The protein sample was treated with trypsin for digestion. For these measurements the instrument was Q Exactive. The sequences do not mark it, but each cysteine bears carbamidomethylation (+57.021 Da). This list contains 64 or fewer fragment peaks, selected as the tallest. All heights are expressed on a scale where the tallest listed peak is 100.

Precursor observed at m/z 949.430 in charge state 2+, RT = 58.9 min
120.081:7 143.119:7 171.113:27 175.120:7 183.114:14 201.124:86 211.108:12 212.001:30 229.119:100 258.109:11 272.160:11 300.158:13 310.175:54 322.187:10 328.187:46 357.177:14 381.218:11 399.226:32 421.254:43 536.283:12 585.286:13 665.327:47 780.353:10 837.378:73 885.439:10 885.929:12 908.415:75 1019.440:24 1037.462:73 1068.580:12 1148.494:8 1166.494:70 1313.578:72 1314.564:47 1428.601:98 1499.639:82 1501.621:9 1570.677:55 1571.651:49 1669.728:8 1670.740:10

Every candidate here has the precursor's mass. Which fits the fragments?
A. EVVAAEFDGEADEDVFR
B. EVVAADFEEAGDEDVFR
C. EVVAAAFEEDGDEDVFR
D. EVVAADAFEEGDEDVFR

Candidate B. Number of matched b and y ions: 14 for A, 19 for B, 14 for C and 16 for D.

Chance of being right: 0.99
Peak annotations:
b2 229.119
y12 1428.601
a2 201.124
y13 1499.639
y8 908.415
y7 837.378
y9 1037.462
y11 1313.578
y10 1166.494
y14 1570.677
b3-H2O 310.175
y5 665.327
b3 328.187
y3 421.254
b4 399.226
int VA 171.113
y9-H2O 1019.440
int VAAD 357.177
b6 585.286
y4 536.283
b2-H2O 211.108
b4-H2O 381.218
int AAD 258.109
y6 780.353
y2 322.187
y15 13C 1670.740
y15 1669.728
y10-H2O 1148.494
int VA-CO 143.119
Imm-F 120.081
y1 175.120